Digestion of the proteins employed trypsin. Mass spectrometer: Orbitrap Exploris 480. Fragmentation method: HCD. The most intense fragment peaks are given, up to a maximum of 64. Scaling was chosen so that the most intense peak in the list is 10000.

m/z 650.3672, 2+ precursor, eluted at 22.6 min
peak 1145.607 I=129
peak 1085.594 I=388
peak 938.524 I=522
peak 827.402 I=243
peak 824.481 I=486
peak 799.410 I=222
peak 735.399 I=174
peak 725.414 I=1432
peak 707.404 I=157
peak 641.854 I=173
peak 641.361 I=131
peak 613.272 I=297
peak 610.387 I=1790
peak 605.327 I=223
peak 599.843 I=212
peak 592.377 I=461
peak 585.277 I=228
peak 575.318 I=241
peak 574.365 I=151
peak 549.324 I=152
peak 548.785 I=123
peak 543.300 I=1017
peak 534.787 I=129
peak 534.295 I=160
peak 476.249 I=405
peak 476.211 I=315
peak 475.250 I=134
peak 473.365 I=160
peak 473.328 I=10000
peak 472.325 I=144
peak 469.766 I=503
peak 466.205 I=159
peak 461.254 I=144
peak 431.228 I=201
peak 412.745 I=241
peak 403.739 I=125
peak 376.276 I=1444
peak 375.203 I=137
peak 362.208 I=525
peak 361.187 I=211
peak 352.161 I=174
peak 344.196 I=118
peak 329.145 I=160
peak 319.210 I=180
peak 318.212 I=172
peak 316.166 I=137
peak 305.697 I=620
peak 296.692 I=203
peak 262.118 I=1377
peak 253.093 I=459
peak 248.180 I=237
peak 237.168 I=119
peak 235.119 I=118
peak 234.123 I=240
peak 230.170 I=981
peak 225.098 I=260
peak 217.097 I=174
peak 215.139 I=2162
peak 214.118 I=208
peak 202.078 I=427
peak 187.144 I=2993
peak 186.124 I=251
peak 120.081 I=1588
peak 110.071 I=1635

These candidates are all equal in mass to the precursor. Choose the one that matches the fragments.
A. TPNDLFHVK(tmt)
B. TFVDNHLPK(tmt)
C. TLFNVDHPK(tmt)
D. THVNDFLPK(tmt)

C: TLFNVDHPK(tmt). The matched b and y ions number 2 for A, 4 for B, 16 for C and 4 for D.

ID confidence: 99%
Matched peaks: 110.071 = immonium H | 120.081 = immonium F | 186.124 = int. NV-CO | 187.144 = a2 | 214.118 = int. NV | 215.139 = b2 | 225.098 = int. DH-CO | 230.170 = whole tag | 234.123 = int. FN-CO | 235.119 = int. HP | 253.093 = int. DH | 262.118 = int. FN | 329.145 = int. NVD | 344.196 = b3-H2O | 352.161 = int. VDH | 361.187 = int. FNV | 362.208 = b3 | 375.203 = int. LFN | 376.276 = y1 | 403.739 = y5-H2O 2+ | 412.745 = y5 2+ | 461.254 = y6-NH3 2+ | 466.205 = int. NVDH | 469.766 = y6 2+ | 473.328 = y2 | 476.211 = int. FNVD | 476.249 = b4 | 534.295 = y7-H2O 2+ | 534.787 = y7-NH3 2+ | 543.300 = y7 2+ | 575.318 = b5 | 592.377 = y3-H2O | 599.843 = y8 2+ | 610.387 = y3 | 641.361 = p-H2O 2+ | 641.854 = p-NH3 2+ | 707.404 = y4-H2O | 725.414 = y4 | 799.410 = a7 | 824.481 = y5 | 827.402 = b7 | 938.524 = y6 | 1085.594 = y7